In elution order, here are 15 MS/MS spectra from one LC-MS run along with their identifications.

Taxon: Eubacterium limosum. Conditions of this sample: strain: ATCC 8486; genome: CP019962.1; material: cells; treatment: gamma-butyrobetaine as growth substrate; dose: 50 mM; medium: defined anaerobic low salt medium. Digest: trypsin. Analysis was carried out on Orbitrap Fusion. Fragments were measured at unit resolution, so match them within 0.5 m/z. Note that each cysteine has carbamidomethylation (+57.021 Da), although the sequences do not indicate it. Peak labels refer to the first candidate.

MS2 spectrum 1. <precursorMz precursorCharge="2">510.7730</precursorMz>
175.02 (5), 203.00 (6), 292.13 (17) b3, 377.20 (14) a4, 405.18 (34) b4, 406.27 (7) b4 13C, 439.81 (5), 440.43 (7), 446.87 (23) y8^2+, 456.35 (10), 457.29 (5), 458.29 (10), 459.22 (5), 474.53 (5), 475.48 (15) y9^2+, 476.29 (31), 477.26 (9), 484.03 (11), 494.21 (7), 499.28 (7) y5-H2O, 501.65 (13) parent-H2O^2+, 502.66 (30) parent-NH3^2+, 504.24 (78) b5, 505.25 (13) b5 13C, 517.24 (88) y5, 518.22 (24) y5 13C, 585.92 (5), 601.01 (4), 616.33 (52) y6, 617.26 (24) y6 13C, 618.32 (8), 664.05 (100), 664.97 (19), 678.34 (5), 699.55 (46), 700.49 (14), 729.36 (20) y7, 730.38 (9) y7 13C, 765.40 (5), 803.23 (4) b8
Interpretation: AGYLVPSDAK
Est. probability: 0.99
Lower-ranked matches: none found
PTMs: none | Mass error: +2.6 ppm | Organism: Eubacterium limosum

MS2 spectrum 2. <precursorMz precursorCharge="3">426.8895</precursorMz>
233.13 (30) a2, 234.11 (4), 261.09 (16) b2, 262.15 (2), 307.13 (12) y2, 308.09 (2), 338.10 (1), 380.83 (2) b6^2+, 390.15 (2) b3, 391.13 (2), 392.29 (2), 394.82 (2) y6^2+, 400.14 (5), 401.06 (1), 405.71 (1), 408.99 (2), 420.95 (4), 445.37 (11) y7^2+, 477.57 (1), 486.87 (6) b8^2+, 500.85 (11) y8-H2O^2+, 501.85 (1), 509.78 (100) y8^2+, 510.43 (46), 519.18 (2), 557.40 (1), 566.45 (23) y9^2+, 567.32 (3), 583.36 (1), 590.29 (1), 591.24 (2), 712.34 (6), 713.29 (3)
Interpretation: FLETIRPDCK
Est. probability: 0.99
Lower-ranked matches: none found
PTMs: only the fixed ones | Mass error: +2.2 ppm

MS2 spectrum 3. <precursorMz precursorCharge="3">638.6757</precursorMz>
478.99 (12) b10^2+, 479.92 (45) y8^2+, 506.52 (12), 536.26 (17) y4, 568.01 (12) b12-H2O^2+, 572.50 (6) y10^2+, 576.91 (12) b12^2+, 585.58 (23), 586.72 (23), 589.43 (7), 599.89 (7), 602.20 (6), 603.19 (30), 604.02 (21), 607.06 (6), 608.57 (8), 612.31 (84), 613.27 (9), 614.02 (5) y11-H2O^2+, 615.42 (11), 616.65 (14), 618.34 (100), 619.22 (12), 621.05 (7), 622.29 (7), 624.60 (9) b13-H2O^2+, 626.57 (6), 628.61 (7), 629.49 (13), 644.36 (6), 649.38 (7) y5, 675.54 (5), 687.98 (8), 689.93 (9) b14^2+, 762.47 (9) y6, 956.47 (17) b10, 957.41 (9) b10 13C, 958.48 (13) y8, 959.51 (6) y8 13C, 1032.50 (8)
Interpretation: IHSSSGTTGQPVIIPYTR
Est. probability: 0.90
Lower-ranked matches: none found
PTMs: none | Mass error: +2.4 ppm

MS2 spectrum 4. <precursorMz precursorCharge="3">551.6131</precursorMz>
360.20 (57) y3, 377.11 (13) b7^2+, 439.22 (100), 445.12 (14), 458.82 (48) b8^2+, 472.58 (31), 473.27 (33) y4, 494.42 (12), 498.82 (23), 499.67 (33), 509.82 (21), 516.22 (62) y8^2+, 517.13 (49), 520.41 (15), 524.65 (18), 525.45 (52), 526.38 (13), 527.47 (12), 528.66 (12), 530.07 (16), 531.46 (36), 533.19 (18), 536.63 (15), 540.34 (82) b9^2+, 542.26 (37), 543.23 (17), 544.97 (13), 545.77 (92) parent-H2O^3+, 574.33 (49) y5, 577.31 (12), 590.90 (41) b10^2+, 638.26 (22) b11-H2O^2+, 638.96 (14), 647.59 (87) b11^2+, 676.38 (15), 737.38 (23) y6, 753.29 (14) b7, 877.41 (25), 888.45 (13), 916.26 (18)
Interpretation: GKHEGLMYYTLGQR
Est. probability: 0.90
Lower-ranked matches: none found
PTMs: none | Mass error: +2.1 ppm | Organism: Eubacterium limosum

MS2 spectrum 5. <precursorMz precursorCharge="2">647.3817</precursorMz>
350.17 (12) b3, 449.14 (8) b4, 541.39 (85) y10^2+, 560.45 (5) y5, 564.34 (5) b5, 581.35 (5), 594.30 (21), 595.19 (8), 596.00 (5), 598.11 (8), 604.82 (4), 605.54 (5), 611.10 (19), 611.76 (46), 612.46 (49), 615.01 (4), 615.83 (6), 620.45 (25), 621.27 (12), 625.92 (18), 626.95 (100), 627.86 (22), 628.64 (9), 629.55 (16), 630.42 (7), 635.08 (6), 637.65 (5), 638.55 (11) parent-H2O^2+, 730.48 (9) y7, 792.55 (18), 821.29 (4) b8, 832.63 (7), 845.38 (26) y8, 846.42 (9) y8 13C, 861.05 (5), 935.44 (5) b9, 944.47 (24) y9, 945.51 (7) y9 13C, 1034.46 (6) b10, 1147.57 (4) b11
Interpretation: VLHVDGISNVIK
Est. probability: 0.99
Lower-ranked matches: none found
PTMs: none | Mass error: +2.8 ppm

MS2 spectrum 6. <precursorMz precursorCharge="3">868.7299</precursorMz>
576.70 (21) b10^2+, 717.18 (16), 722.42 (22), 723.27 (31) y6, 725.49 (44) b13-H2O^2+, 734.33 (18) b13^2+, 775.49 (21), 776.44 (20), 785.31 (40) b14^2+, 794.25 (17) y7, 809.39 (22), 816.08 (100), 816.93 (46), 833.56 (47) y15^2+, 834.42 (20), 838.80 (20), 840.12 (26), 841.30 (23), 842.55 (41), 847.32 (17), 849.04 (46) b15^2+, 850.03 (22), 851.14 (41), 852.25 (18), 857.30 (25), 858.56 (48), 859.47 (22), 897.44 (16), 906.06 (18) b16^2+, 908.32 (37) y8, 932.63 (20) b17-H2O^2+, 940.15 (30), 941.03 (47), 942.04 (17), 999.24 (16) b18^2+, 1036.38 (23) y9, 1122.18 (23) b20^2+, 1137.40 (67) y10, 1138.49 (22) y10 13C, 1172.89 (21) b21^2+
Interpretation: AQIHNIM[+15.9949]DNVDSITQNADDMTNK
Est. probability: 0.99
Lower-ranked matches: none found
PTMs: oxidation on M7 | Mass error: +3.3 ppm

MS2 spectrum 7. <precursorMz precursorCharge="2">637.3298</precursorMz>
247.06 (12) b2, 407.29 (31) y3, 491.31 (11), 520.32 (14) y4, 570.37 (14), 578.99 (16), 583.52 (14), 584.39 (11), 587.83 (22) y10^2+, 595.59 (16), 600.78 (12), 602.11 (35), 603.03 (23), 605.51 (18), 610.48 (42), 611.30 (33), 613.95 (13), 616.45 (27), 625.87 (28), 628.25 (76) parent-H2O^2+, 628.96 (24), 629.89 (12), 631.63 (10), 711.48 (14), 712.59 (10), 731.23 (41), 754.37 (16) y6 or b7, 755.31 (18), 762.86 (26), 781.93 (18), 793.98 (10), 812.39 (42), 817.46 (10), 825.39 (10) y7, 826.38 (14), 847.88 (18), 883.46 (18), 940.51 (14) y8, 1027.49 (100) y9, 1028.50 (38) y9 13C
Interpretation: VM[+15.9949]SDAYALFIK
Est. probability: 0.99
Lower-ranked matches: none found
PTMs: oxidation on M2 | Mass error: +2.1 ppm

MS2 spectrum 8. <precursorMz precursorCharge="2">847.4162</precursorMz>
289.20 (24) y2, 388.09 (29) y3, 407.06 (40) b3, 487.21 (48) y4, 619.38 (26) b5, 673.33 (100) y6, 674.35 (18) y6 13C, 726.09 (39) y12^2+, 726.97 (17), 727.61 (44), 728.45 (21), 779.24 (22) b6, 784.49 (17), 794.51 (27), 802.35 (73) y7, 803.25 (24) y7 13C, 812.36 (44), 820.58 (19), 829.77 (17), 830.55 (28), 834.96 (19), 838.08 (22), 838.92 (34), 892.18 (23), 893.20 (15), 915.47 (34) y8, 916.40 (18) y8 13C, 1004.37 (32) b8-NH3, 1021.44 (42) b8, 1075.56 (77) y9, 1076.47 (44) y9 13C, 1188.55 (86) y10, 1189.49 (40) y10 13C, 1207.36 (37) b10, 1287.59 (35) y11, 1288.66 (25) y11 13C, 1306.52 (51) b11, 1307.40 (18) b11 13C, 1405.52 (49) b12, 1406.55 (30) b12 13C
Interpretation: NEYVLCIEGEVVNR
Est. probability: 0.99
Lower-ranked matches: none found
PTMs: only the fixed ones | Mass error: +2.2 ppm | Organism: Eubacterium limosum

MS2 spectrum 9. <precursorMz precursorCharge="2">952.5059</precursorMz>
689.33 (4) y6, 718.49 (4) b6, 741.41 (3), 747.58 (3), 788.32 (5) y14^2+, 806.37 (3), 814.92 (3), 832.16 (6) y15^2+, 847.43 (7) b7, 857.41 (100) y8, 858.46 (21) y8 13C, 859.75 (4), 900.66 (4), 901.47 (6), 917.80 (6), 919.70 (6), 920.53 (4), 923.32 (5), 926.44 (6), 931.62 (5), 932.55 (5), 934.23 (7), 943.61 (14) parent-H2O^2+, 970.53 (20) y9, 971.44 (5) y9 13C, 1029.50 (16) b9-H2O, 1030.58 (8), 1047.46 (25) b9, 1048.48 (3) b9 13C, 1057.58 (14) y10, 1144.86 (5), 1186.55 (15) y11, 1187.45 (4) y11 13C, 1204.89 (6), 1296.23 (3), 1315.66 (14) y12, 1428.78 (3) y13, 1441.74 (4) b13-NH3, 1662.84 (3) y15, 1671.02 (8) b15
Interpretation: LQSFLEESLPANEIVSK
Est. probability: 0.99
Lower-ranked matches: none found
PTMs: none | Mass error: +1.8 ppm | Organism: Eubacterium limosum

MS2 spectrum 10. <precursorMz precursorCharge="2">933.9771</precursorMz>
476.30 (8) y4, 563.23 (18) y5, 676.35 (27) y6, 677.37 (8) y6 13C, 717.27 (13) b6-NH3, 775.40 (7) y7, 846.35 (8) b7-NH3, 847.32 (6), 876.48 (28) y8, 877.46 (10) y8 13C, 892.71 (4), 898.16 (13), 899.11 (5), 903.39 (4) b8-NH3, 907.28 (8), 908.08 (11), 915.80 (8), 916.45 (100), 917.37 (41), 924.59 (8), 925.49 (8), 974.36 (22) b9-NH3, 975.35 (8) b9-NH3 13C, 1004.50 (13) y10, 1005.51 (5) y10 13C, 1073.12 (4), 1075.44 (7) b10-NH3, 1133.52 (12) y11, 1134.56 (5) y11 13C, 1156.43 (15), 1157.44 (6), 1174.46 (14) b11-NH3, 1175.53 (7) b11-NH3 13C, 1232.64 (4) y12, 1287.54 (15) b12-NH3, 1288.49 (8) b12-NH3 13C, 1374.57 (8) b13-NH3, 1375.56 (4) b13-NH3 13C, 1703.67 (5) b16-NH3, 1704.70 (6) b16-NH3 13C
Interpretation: QQYSQVEGATVLSSELK
Est. probability: 0.99
Lower-ranked matches: none found
PTMs: none | Mass error: +1.4 ppm

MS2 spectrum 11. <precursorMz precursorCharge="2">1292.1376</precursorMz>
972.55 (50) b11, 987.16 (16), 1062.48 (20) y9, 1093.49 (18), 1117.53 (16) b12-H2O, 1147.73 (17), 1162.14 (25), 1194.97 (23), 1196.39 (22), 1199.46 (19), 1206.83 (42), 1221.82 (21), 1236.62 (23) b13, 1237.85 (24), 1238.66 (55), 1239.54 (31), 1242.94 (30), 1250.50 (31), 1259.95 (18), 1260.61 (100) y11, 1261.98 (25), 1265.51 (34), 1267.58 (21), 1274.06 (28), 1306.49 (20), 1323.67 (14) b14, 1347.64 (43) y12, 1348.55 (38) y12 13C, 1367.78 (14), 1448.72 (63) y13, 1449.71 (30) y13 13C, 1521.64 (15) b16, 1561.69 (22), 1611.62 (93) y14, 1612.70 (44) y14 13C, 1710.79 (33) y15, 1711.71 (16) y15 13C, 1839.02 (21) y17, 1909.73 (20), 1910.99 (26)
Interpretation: GM[+15.9949]LDAAVAGAVYTSPTPDQVYEAIK
Est. probability: 0.90
Lower-ranked matches: none found
PTMs: oxidation on M2 | Mass error: +1.2 ppm

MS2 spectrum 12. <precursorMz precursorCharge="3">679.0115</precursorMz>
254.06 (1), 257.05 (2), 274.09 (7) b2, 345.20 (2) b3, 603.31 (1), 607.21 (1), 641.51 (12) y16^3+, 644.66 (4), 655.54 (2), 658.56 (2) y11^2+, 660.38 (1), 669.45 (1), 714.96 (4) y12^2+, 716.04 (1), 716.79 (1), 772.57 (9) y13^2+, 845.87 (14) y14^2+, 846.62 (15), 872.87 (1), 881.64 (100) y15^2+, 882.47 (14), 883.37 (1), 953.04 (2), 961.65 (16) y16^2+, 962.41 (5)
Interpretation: ICAFDINEEVLEDALRK
Est. probability: 0.90
Lower-ranked matches: none found
PTMs: only the fixed ones | Mass error: +1.7 ppm

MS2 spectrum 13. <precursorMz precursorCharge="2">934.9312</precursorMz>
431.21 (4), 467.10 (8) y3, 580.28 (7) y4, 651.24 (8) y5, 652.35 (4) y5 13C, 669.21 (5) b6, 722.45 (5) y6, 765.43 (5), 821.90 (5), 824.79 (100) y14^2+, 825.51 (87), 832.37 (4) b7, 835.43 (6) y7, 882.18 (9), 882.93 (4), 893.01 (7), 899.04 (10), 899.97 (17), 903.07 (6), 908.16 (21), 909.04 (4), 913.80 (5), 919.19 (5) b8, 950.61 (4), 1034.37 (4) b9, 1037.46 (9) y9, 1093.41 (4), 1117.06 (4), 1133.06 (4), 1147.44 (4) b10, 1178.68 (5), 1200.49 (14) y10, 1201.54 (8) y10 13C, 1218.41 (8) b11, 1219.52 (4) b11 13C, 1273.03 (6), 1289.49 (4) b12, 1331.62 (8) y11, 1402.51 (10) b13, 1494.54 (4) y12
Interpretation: GYPGYMYSDLAALYER
Est. probability: 0.99
Lower-ranked matches: none found
PTMs: none | Mass error: +1.5 ppm | Organism: Eubacterium limosum

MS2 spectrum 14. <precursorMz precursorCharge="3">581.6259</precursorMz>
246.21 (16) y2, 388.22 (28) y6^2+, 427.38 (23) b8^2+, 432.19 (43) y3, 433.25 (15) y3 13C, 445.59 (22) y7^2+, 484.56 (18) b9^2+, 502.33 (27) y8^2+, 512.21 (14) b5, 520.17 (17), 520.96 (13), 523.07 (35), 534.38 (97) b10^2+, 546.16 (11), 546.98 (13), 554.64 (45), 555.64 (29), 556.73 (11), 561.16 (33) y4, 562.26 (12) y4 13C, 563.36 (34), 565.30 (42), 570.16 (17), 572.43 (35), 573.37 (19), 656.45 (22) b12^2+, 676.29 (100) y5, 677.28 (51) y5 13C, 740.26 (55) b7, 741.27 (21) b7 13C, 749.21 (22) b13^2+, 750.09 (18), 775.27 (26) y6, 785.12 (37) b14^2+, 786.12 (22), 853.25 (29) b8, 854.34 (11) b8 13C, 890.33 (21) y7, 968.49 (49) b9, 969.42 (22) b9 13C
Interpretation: APTLEDILDVDEWAR
Est. probability: 0.99
Lower-ranked matches: none found
PTMs: none | Mass error: +2.1 ppm | Organism: Eubacterium limosum

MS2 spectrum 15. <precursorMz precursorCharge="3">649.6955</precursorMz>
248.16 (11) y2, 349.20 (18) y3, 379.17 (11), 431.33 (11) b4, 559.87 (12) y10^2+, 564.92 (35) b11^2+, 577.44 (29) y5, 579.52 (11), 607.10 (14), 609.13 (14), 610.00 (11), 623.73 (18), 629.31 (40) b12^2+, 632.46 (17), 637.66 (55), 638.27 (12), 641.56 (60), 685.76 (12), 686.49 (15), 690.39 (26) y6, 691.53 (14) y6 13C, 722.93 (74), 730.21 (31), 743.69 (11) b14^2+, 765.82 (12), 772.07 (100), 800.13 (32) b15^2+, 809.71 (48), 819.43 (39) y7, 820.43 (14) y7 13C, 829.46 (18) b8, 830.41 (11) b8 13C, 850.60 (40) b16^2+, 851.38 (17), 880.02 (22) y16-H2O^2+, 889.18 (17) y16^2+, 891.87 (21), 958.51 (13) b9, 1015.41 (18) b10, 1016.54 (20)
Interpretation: VAFIEGLVEGLELDLTTK
Est. probability: 0.99
Lower-ranked matches: none found
PTMs: none | Mass error: +1.8 ppm